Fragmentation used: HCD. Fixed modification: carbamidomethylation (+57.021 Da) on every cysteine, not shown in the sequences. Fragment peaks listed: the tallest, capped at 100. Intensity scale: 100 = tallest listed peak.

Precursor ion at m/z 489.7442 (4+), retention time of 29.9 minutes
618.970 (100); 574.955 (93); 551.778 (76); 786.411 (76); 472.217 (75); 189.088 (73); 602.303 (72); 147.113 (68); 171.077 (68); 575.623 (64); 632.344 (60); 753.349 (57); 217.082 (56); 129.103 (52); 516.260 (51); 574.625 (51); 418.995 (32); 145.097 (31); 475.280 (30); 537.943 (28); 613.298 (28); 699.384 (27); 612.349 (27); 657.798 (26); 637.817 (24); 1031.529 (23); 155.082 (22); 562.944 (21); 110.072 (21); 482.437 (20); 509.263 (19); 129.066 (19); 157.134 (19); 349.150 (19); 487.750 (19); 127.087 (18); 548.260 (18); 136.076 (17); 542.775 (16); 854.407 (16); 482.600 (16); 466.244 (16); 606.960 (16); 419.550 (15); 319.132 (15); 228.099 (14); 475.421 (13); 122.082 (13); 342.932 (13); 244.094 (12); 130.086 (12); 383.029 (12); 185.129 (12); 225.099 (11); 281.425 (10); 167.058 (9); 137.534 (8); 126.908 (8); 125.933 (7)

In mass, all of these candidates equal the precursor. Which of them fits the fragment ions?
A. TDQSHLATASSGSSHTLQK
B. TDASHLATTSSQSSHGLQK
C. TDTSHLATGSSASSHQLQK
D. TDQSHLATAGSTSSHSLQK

Pick D, TDQSHLATAGSTSSHSLQK.

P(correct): 0.99
Ion assignments: 618.970 [y18(3+)], 551.778 [y11(2+)], 786.411 [y7], 189.088 [a2], 602.303 [y12(2+)], 147.113 [y1], 753.349 [b7], 217.082 [b2], 129.103 [y1-H2O], 516.260 [y10(2+)], 537.943 [y16(3+)], 699.384 [y6], 612.349 [y5], 637.817 [y13(2+)], 1031.529 [y10], 110.072 [H immonium], 129.066 [internal-AG], 157.134 [internal-LA-CO], 487.750 [y9(2+)], 542.775 [y11-H2O(2+)], 854.407 [b8], 466.244 [internal-QSHL], 244.094 [internal-DQ], 130.086 [y1-NH3], 185.129 [internal-LA], 225.099 [internal-SH]